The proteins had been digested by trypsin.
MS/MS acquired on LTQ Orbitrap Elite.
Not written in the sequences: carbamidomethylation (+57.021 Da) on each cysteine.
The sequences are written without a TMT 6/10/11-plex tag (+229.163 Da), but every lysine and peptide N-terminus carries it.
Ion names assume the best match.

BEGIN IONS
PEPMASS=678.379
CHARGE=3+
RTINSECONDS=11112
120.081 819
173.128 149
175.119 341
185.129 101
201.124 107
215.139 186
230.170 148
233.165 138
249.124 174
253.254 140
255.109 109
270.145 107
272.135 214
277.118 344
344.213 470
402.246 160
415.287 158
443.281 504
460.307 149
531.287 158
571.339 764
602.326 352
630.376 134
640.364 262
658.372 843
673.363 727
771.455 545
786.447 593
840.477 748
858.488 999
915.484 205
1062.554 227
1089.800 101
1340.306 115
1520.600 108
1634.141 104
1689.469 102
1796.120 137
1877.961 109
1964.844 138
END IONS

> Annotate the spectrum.
y1 +R (175.119), y3 +LN (402.246), y4 +E (531.287), y5 +A (602.326), y6 +A (673.363), y7 +L (786.447), y8 +E (915.484), y9 +F (1062.554), b1 +N (344.213), b2 +V (443.281), b3 +Q (571.339), b4 +S (658.372), b5 +L (771.455), b6 +S (858.488), y2-NH3 (272.135), b4-H2O (640.364), b6-H2O (840.477), a2 (415.287), a4 (630.376), internal-SL-CO (173.128), internal-LA (185.129), internal-SL (201.124), internal-FE-CO (249.124), internal-FE (277.118), immonium F (120.081), tag ion (230.170)

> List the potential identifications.
NVQSLSIFELAAELNR 99%

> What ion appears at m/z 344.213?
The m/z 344.213 peak is b1, meaning the first residue (N), charge 1+.

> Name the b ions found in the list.
b1, b2, b3, b4, b5 and b6.